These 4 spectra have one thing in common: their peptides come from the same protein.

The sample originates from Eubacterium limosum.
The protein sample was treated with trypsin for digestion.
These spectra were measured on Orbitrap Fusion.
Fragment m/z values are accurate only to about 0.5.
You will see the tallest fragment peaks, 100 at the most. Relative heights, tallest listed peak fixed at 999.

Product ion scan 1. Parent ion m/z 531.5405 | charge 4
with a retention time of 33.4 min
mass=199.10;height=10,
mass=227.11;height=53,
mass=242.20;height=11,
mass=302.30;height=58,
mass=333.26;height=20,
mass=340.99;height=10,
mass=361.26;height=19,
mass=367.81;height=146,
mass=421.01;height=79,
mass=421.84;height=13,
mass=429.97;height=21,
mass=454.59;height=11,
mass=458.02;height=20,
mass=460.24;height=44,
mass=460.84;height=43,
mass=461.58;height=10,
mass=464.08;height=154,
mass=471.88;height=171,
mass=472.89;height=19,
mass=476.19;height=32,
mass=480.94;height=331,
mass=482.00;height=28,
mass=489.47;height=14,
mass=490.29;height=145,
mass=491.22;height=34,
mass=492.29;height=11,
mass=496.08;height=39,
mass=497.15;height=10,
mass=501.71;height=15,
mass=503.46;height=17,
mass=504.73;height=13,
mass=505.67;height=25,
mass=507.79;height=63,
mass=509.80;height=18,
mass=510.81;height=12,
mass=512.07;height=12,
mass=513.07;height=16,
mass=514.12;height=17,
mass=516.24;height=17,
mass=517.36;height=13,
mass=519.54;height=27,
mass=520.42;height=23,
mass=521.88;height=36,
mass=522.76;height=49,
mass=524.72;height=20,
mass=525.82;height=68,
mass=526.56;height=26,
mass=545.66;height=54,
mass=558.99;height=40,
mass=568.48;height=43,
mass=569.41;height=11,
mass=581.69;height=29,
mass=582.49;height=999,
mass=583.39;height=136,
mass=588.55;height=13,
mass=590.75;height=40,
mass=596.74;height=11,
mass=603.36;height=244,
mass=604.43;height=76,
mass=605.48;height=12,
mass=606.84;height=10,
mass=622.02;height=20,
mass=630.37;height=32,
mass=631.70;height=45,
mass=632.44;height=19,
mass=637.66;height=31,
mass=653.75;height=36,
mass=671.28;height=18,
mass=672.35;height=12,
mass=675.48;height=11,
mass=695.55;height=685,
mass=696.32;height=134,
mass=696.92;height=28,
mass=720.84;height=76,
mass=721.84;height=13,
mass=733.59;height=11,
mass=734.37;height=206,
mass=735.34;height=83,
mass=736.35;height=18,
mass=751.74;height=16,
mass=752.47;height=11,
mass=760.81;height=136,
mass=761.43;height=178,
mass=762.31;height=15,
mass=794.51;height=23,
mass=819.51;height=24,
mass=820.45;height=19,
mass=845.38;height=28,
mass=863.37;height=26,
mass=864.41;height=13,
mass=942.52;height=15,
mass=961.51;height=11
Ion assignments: y4 490.29, y5 +L 603.36, y6 +M 734.37, y6++ 367.81, y7 +E 863.37, y12++ 720.84, b9++ 525.82, b10++ +I 582.49, b12++ +PE 695.55, b12+++ 464.08, b13++ +M 760.81, y8++ or y12+++ 480.94, y4 iso1 491.22, y5 iso1 604.43, y6 iso1 735.34, y7 iso1 864.41
Rank 1: RVNALEHVMIPEMLETIK
Confidence: 0.99

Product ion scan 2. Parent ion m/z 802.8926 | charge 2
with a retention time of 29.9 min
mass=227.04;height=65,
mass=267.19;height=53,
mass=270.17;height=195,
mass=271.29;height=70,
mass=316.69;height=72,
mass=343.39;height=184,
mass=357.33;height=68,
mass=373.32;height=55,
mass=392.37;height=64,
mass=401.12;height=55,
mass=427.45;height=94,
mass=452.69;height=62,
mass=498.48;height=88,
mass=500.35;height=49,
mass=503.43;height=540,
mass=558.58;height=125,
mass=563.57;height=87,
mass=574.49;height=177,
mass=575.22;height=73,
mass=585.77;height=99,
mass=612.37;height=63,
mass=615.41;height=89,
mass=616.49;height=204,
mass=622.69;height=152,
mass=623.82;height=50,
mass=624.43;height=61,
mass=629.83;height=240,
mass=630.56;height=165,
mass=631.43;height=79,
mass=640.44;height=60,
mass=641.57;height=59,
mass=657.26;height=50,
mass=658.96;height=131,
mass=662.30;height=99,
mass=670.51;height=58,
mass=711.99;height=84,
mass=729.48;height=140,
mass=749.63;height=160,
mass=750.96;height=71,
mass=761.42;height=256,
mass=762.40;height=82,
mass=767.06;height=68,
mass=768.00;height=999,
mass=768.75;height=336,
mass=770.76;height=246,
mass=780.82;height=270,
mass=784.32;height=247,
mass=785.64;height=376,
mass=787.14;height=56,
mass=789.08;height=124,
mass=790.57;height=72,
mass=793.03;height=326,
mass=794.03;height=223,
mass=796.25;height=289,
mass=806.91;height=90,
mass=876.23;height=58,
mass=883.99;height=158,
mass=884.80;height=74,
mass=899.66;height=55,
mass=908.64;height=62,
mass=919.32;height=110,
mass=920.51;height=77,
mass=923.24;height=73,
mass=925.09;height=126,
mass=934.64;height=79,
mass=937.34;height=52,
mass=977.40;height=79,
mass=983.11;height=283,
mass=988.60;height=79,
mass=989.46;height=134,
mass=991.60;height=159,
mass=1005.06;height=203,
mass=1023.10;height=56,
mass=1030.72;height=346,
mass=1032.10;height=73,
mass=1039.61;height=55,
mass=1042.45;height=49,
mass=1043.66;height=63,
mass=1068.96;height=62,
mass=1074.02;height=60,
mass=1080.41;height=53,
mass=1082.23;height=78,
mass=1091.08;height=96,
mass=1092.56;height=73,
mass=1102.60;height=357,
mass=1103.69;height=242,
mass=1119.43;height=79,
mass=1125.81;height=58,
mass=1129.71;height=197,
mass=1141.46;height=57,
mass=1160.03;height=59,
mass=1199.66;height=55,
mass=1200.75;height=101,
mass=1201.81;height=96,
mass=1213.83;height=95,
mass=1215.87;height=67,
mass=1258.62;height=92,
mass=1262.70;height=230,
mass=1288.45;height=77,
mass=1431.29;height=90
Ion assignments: y3 +PAR 343.39, y4 +C[+57.0215] 503.43, y5 +L 616.49, y9 1030.72, y10 +V 1129.71, y11 +A 1200.75, b10 989.46, b11 +L 1102.60, b12 +C[+57.0215] 1262.70, y6 or y14++ 729.48, b11 iso1 1103.69, y11 iso1 1201.81
Rank 1: M[+15.9949]GEAAVTEALLC[+57.0215]PAR
Confidence: 0.99

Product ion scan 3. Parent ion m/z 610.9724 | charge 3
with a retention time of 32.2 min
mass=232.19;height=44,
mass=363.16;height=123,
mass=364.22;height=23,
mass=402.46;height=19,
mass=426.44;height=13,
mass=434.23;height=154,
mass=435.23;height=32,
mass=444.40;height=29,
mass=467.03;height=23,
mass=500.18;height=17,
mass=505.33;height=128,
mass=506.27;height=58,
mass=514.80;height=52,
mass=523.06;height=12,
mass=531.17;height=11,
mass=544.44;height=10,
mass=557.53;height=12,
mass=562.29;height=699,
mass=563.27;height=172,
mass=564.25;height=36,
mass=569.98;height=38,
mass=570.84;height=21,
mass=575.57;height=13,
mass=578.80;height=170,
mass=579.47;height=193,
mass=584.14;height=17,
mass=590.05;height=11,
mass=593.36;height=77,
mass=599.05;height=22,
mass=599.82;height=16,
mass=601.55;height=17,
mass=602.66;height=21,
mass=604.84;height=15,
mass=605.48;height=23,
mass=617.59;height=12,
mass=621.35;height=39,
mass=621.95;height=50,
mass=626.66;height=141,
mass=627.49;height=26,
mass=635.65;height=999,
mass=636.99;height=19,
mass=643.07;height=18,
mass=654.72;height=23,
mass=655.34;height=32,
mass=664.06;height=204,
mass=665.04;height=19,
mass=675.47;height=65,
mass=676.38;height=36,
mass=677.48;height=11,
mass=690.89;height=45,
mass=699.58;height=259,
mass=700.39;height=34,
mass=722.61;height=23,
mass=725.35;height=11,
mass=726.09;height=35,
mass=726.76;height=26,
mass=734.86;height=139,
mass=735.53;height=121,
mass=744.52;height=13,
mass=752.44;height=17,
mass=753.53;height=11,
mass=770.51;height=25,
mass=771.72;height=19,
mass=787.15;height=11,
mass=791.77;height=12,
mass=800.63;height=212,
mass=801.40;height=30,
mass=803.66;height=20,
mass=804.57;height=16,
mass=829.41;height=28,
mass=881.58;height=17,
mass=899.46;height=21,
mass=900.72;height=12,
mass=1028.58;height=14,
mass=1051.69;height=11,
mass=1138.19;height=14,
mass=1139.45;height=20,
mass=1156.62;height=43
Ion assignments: y2 +GR 232.19, y3 +M 363.16, y4 +A 434.23, y5 +A 505.33, y6 +G 562.29, y7 +L 675.47, b6 770.51, b7 +E 899.46, b8 +E 1028.58, b8++ 514.80, b9 +Q 1156.62, b10++ +L 635.65, b11++ +G 664.06, b12++ +A 699.58, b13++ +A 734.86, b14++ +M 800.63, b10-H2O++ 626.66, b9++ or y11-H2O++ 578.80, y3 iso1 364.22, y4 iso1 435.23, y5 iso1 506.27, y6 iso1 563.27, y7 iso1 676.38
Rank 1: ELREEIEEQLGAAMGR
Confidence: 0.99

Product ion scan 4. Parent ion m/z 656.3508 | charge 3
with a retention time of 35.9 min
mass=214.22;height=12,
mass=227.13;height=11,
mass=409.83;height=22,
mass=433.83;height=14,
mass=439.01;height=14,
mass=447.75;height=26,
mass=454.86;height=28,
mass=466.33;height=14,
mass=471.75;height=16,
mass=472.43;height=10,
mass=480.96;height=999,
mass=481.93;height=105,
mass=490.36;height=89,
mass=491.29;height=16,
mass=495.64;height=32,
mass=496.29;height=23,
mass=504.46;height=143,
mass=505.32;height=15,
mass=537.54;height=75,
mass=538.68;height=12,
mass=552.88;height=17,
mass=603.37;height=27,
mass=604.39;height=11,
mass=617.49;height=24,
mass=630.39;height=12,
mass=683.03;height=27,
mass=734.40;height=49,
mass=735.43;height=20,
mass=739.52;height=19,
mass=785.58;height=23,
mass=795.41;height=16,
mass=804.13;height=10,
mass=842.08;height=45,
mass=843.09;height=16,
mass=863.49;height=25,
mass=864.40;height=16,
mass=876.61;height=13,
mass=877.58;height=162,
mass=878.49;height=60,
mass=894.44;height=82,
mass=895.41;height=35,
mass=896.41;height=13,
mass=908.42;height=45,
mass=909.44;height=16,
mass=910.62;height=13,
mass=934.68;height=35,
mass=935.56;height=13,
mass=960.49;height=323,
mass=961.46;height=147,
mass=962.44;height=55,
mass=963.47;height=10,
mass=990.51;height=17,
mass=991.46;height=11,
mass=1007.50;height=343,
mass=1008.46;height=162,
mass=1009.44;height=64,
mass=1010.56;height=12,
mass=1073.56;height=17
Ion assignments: y4 490.36, y5 +L 603.37, y6 +M 734.40, y7 +E 863.49, y8 +P 960.49, y8++ 480.96, y9 +I 1073.56, y9++ 537.54, y13++ 785.58, y14++ +L 842.08, y15++ +A 877.58, y16++ +N 934.68, b8 894.44, b8++ 447.75, b9 +I 1007.50, b9++ 504.46, b12++ +PEM 683.03, y4 iso1 491.29, y5 iso1 604.39, y7 iso1 864.40, b8 iso1 895.41, y8 iso1 961.46, b9 iso1 1008.46
Rank 1: VNALEHVMIPEMLETIK
Confidence: 0.99

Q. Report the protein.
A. V-type ATP synthase subunit D (atpD, A0AAC9QX93).

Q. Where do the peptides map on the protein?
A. ELREEIEEQLGAAMGR (49-64), MGEAAVTEALLCPAR (72-86), RVNALEHVMIPEMLETIK (164-181), VNALEHVMIPEMLETIK (165-181).

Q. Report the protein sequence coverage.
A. Coverage by residue: 49 of 211 (23%).